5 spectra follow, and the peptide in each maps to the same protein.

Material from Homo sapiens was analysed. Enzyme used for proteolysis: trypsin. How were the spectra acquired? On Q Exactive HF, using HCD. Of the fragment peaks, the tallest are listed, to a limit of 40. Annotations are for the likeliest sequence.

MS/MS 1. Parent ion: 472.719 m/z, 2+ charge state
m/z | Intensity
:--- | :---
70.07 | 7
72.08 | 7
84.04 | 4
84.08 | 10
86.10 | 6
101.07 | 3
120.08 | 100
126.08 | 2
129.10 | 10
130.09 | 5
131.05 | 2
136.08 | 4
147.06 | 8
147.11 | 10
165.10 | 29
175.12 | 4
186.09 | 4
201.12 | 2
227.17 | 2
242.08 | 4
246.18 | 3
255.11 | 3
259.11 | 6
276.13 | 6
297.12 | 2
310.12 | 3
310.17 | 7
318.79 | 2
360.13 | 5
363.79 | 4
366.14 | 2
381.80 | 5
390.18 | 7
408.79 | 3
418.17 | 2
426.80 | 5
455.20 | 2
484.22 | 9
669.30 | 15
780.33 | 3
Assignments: {"147.11": "y(1)", "310.17": "y(2)", "484.22": "y(3)", "669.30": "y(5)", "276.13": "b(2)", "129.10": "y(1)-H2O", "130.09": "y(1)-NH3", "780.33": "y(6)-NH3", "259.11": "b(2)-NH3", "186.09": "int QG", "360.13": "int GQC(pam)", "84.04": "imm. Q-NH3", "84.08": "imm. K-NH3", "101.07": "imm. Q", "120.08": "imm. F", "136.08": "imm. Y"}
Match: FQGQC(pam)YK
Estimated confidence: secure

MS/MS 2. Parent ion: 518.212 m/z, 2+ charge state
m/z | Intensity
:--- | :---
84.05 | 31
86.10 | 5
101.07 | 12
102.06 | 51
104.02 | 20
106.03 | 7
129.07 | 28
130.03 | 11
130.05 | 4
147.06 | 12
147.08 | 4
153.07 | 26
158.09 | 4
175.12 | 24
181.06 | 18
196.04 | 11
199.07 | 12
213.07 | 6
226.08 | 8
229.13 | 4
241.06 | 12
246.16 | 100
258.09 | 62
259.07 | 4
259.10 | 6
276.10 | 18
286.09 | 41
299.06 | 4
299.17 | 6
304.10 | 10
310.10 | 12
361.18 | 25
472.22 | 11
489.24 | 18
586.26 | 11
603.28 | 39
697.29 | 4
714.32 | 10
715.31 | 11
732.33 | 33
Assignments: {"175.12": "y(1)", "246.16": "y(2)", "361.18": "y(3)", "489.24": "y(4)", "603.28": "y(5)", "732.33": "y(6)", "304.10": "b(2)", "158.09": "y(1)-NH3", "229.13": "y(2)-NH3", "472.22": "y(4)-NH3", "586.26": "y(5)-NH3", "714.32": "y(6)-H2O", "715.31": "y(6)-NH3", "286.09": "b(2)-H2O", "102.06": "a(1)", "276.10": "a(2)", "84.05": "imm. E-H2O", "101.07": "imm. Q"}
Match: EC(pam)ENQDAR
Estimated confidence: secure

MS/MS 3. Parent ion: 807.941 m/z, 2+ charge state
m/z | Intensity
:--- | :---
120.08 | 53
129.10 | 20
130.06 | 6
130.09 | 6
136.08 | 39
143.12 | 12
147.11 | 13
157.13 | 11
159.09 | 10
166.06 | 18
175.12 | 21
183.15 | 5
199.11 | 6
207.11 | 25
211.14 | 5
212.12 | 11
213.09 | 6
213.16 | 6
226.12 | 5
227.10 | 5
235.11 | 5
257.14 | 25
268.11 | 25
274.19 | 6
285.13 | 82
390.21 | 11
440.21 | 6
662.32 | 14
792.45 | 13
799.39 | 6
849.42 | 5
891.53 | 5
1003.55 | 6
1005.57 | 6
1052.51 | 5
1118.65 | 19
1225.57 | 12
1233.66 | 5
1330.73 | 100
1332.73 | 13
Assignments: {"175.12": "y(1)", "274.19": "y(2)", "792.45": "y(6)", "891.53": "y(7)", "1005.57": "y(8)", "1118.65": "y(9)", "1233.66": "y(10)", "1330.73": "y(11)", "285.13": "b(2)", "257.14": "a(2)", "213.09": "int PD", "440.21": "int PDIN", "120.08": "imm. F", "136.08": "imm. Y"}
Match: FHPDINVYIIEVR
Estimated confidence: probable

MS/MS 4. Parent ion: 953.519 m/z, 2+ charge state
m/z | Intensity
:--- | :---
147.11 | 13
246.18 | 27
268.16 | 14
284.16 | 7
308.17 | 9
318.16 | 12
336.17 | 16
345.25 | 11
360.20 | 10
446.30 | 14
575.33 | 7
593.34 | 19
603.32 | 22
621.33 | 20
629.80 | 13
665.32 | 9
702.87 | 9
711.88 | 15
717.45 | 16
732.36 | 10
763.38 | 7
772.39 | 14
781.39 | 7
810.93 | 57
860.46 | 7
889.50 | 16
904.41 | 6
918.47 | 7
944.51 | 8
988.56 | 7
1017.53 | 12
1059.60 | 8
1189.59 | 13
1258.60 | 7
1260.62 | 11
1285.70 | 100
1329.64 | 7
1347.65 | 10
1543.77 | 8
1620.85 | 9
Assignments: {"147.11": "y(1)", "246.18": "y(2)", "345.25": "y(3)", "446.30": "y(4)", "717.45": "y(7)", "889.50": "y(9)", "988.56": "y(10)", "1059.60": "y(11)", "1285.70": "y(13)", "711.88": "y(14)++", "1620.85": "y(16)", "810.93": "y(16)++", "860.46": "y(17)++", "621.33": "b(6)", "918.47": "b(9)", "1017.53": "b(10)", "1189.59": "b(12)", "1260.62": "b(13)", "1347.65": "b(14)", "781.39": "b(16)++", "702.87": "y(14)-H2O++", "268.16": "b(3)-H2O", "603.32": "b(6)-H2O", "1329.64": "b(14)-H2O", "665.32": "b(14)-H2O++", "1543.77": "b(16)-H2O", "772.39": "b(16)-H2O++", "593.34": "a(6)", "944.51": "precursor-H2O++", "284.16": "int SVP", "318.16": "int PTH-H2O", "336.17": "int PTH"}
Match: VSVPTHPEAVGDASLTVVK
Estimated confidence: secure

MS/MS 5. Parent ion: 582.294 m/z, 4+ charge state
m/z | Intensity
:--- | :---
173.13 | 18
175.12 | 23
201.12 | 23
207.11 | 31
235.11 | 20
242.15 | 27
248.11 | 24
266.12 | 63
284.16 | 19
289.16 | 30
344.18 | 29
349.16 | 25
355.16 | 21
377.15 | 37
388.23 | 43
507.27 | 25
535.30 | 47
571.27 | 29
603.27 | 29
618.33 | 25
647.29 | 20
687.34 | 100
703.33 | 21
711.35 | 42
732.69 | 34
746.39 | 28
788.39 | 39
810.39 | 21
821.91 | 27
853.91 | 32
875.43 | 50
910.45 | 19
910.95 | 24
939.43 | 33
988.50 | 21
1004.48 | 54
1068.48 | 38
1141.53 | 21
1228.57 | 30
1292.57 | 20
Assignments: {"175.12": "y(1)", "289.16": "y(2)", "388.23": "y(3)", "535.30": "y(4)", "810.39": "y(6)", "939.43": "y(7)", "1068.48": "y(8)", "603.27": "y(9)++", "1292.57": "y(10)", "703.33": "y(11)++", "853.91": "y(14)++", "910.45": "y(15)++", "242.15": "b(2)", "507.27": "b(5)", "618.33": "y(5)-CH4SO", "746.39": "y(6)-CH4SO", "875.43": "y(7)-CH4SO", "1004.48": "y(8)-CH4SO", "1141.53": "y(9)-CH4SO", "571.27": "y(9)-CH4SO++", "1228.57": "y(10)-CH4SO", "821.91": "y(14)-CH4SO++", "266.12": "int GAH", "910.95": "y(15)++ isotope"}
Match: LQGAHLTSILSHEEQM(ox)FVNR
Estimated confidence: secure

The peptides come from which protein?
Versican core protein (VCAN, P13611).